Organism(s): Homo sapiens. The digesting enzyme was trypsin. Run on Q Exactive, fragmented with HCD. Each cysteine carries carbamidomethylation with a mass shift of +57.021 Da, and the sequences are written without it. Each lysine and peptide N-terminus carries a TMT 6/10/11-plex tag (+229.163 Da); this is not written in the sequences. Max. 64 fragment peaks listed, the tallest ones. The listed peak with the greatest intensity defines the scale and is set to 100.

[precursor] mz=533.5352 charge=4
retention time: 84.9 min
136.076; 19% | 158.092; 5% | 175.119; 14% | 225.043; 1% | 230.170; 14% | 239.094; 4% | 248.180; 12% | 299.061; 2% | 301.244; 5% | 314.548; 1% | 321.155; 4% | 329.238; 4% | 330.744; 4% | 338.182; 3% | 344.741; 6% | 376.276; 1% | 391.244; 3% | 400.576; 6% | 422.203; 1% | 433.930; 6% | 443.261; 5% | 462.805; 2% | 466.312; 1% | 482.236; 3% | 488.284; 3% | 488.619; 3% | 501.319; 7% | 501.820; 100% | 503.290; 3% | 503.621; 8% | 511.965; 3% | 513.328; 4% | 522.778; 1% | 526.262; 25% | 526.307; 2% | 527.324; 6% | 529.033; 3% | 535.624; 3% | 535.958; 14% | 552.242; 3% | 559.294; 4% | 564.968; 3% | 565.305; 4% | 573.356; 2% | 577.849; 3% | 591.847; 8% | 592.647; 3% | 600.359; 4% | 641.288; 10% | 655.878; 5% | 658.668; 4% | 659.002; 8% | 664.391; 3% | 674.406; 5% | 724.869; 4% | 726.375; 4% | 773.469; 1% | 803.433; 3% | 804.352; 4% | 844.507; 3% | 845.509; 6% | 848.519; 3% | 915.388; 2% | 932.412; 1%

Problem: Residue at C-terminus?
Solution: R = arginine.

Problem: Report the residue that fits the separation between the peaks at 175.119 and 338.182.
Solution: That is a gap of 163.063, so it matches tyrosine (Y) (residue mass 163.063).

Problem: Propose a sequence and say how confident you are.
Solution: {"TKPREEQYN[Deamidated]STYR": "almost certain, 99%"}

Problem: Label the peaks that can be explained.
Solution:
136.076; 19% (imm(Y)) | 158.092; 5% (y1-NH3) | 175.119; 14% (y1) | 225.043; 1% (?) | 230.170; 14% (whole tag) | 239.094; 4% (?) | 248.180; 12% (?) | 299.061; 2% (?) | 301.244; 5% (?) | 314.548; 1% (b4^3+) | 321.155; 4% (y2-NH3) | 329.238; 4% (?) | 330.744; 4% (?) | 338.182; 3% (y2) | 344.741; 6% (b2^2+) | 376.276; 1% (?) | 391.244; 3% (?) | 400.576; 6% (b6^3+) | 422.203; 1% (y3-NH3) | 433.930; 6% (?) | 443.261; 5% (b7^3+) | 462.805; 2% (b4-NH3^2+) | 466.312; 1% (?) | 482.236; 3% (?) | 488.284; 3% (?) | 488.619; 3% (?) | 501.319; 7% (?) | 501.820; 100% (?) | 503.290; 3% (?) | 503.621; 8% (?) | 511.965; 3% (?) | 513.328; 4% (?) | 522.778; 1% (?) | 526.262; 25% (y4) | 526.307; 2% (?) | 527.324; 6% (b5-NH3^2+) | 529.033; 3% (p-H2O^4+) | 535.624; 3% (?) | 535.958; 14% (b9^3+) | 552.242; 3% (?) | 559.294; 4% (?) | 564.968; 3% (b10^3+) | 565.305; 4% (b10^3+ M+1) | 573.356; 2% (?) | 577.849; 3% (?) | 591.847; 8% (b6-NH3^2+) | 592.647; 3% (?) | 600.359; 4% (b6^2+) | 641.288; 10% (y5) | 655.878; 5% (b7-NH3^2+) | 658.668; 4% (?) | 659.002; 8% (?) | 664.391; 3% (b7^2+) | 674.406; 5% (?) | 724.869; 4% (?) | 726.375; 4% (?) | 773.469; 1% (?) | 803.433; 3% (b9^2+) | 804.352; 4% (y6) | 844.507; 3% (?) | 845.509; 6% (?) | 848.519; 3% (?) | 915.388; 2% (y7-NH3) | 932.412; 1% (y7)

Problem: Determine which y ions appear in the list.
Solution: y1, y2, y4, y5, y6 and y7.

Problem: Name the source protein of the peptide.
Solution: Immunoglobulin gamma-1 heavy chain (P0DOX5), residues 291 to 303; number of other genes with the same peptide: 1.

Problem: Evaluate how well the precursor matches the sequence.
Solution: Referenced to the computed m/z of 533.5351, the error is +0.3 ppm.